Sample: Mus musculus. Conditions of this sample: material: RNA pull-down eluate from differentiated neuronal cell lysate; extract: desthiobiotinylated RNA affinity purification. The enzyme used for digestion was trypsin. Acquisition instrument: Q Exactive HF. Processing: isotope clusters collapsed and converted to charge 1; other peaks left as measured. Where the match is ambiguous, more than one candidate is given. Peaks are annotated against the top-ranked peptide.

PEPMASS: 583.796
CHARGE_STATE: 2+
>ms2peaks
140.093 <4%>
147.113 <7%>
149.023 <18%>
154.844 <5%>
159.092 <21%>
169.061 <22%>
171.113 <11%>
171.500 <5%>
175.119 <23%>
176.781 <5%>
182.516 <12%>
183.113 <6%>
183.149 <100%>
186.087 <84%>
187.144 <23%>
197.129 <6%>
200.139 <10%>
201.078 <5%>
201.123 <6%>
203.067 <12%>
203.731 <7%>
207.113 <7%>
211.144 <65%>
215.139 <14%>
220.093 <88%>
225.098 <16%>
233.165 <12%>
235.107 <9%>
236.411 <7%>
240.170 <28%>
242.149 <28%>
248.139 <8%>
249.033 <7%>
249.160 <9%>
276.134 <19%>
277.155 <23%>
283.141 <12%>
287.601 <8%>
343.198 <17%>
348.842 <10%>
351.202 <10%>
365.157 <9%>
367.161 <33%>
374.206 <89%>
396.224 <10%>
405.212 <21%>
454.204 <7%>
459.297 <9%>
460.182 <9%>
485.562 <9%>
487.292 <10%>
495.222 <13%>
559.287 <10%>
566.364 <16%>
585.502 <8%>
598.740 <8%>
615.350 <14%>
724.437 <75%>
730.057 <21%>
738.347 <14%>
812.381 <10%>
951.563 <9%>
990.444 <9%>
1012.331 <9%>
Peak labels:
- b2-NH3, 169.061
- b2, 186.087
- y2-NH3, 203.067
- y2, 220.093
- b3, 283.141
- y3, 367.161
- internal PIY, 374.206
- b4, 396.224
- internal YIQ, 405.212
- internal PIYI, 487.292
- y4, 495.222
- b5, 559.287
- internal PIYIQ, 615.350
What it could be:
#1 GQPIYIQFSN, 0.99
Molecular formula: C54H79N13O16 | Monoisotopic mass: 1165.5768 Da | Cleavages seen: 7 of 9 | Organism: Mus musculus | Observed mass: 1165.577 Da | Termini: one end was not made by the enzyme | Residues the ladder does not order: G1-Q2, S9-N10